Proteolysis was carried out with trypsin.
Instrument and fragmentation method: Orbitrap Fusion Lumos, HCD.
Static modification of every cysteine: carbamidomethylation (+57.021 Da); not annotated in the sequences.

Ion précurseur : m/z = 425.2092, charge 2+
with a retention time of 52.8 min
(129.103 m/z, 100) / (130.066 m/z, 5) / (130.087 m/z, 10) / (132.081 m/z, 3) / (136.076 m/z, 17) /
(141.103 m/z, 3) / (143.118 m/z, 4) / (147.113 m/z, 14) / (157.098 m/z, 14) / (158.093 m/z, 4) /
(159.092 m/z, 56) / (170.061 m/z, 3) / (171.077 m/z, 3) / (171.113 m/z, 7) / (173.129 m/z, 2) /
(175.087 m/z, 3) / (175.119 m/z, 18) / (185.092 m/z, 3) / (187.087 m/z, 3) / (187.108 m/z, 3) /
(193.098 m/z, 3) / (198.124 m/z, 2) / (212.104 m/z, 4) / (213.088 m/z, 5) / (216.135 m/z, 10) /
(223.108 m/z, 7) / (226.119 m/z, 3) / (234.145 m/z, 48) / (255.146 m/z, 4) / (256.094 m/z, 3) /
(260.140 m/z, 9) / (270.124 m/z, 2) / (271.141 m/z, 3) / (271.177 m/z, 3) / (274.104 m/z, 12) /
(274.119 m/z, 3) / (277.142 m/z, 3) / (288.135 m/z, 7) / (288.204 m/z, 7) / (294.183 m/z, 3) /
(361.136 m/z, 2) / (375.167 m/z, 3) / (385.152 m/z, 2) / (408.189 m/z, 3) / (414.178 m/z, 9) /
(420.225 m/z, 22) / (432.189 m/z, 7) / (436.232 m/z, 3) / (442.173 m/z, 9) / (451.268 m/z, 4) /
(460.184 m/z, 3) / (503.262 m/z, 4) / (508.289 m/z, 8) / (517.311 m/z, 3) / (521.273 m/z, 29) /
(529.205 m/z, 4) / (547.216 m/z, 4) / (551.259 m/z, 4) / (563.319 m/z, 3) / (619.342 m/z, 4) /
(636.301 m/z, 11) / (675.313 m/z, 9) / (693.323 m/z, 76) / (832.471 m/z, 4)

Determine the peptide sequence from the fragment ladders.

Precursor (2+) at m/z 425.2092: neutral mass 848.404 Da.

Here is the y series, read from the C-terminus and starting from water plus a proton (19.018):
y1 147.113: +128.095 = K
y2 234.145: +87.032 = S
y3 420.225: +186.080 = W
y4 521.273: +101.048 = T
y5 636.301: +115.028 = D
y6 693.323: +57.022 = G
What is left from the last y ion to MH+: 156.09 = a mass that would fit R, or G + V

These singly charged ions give only part of the sequence: <156.09>GDTWSK.

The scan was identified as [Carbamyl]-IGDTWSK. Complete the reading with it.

[Carbamyl]-I weighs 156.090, for the gap of 156.09.
Peptide mass: 848.403 Da (calculated).

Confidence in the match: very likely, 90%
Annotation:
- 147.113: y1
- 234.145: y2
- 420.225: y3
- 521.273: y4
- 636.301: y5
- 693.323: y6
- 157.098: b1
- 130.087: y1-NH3
- 216.135: y2-H2O
- 503.262: y4-H2O
- 675.313: y6-H2O
- 129.103: a1
- 256.094: internal GDT-H2O
- 260.140: internal TW-CO
- 270.124: internal TW-H2O
- 274.104: internal GDT
- 274.119: internal WS
- 288.135: internal TW
- 375.167: internal TWS
- 460.184: internal GDTW
- 159.092: W immonium